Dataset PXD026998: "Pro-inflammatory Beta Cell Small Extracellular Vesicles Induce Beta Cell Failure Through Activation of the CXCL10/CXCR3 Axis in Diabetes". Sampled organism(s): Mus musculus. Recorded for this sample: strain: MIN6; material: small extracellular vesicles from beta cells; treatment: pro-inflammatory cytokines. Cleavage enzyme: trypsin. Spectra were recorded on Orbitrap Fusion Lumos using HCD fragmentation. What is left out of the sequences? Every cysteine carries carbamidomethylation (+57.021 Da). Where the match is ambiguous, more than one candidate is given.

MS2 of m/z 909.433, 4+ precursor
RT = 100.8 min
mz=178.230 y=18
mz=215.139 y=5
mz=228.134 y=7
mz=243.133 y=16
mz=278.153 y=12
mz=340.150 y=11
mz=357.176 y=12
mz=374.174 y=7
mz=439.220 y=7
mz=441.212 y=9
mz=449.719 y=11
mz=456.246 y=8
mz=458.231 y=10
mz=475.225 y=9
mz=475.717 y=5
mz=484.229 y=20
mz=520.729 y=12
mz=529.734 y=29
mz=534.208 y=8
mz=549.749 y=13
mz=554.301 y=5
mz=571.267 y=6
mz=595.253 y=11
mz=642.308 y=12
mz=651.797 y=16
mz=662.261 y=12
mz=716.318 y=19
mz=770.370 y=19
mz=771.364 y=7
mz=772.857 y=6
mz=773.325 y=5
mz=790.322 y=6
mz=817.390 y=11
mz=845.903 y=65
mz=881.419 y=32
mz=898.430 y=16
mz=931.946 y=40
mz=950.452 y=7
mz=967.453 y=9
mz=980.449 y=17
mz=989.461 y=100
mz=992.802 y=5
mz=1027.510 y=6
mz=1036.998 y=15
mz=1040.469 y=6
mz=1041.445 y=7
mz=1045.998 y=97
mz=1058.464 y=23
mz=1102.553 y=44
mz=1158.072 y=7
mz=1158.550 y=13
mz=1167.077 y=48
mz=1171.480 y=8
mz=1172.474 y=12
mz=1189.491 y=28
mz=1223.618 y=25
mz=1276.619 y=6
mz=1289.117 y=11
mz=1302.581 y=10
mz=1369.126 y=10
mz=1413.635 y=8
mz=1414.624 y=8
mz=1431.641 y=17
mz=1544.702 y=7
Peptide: QVEVDAQQCMLEILDTAGTEQFTAMRDLYMK, probability 0.99
Mods: only the fixed ones; Matched intensity: 77%; Taxon: Mus musculus; Precursor neutral mass: 3633.703 Da; Order not fixed by the main ion series: Q1-V2, T19-T23, A24-D27, M30-K31
Identified fragments: 278.15 [y2] | 441.21 [y3] | 554.30 [y4] | 1027.51 [y8] | 817.39 [y13^2] | 845.90 [y14^2] | 881.42 [y15^2] | 931.95 [y16^2] | 989.46 [y17^2] | 1046.00 [y18^2] | 1102.55 [y19^2] | 1167.08 [y20^2] | 1223.62 [y21^2] | 1289.12 [y22^2] | 1369.13 [y23^2] | 228.13 [b2] | 357.18 [b3] | 456.25 [b4] | 571.27 [b5] | 642.31 [b6] | 770.37 [b7] | 898.43 [b8] | 1058.46 [b9] | 1189.49 [b10] | 1302.58 [b11] | 1431.64 [b12] | 1544.70 [b13] | 980.45 [y17-H2O^2] | 1037.00 [y18-H2O^2] | 1158.07 [y20-H2O^2] | 1158.55 [y20-NH3^2] | 340.15 [b3-NH3] | 439.22 [b4-NH3] | 1041.45 [b9-NH3] | 1171.48 [b10-H2O] | 1172.47 [b10-NH3] | 1413.64 [b12-H2O] | 1414.62 [b12-NH3] | 215.14 [internal-LE-CO] | 243.13 [internal-LE] | 374.17 [internal-MLE] | 534.21 [internal-CMLE]